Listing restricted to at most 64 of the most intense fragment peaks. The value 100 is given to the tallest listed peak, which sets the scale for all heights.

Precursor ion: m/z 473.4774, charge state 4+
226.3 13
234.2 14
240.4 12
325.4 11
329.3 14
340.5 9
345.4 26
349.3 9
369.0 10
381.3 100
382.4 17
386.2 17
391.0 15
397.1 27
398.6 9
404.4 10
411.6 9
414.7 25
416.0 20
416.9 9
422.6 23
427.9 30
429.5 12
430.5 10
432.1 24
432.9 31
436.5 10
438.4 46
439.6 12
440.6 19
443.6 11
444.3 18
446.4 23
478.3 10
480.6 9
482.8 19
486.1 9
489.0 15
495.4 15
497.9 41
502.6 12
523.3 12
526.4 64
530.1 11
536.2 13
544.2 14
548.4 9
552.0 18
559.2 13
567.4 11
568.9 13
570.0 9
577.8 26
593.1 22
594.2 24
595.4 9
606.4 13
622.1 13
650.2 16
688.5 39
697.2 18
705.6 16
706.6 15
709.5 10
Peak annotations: none made
ID: unidentified
Observed mass: 1889.880 Da

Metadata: The sample material stems from Sus scrofa domesticus. Experimental condition: strain: Pietrain; material: ejaculated spermatozoa; health: mature fertile; fraction: gel band 18; extract: SDS extraction, SDS-PAGE in-gel tryptic digest. The digesting enzyme was trypsin. Note that the data were acquired on LTQ Orbitrap Velos with CID fragmentation. MS2 resolution: low (0.5 m/z tolerance).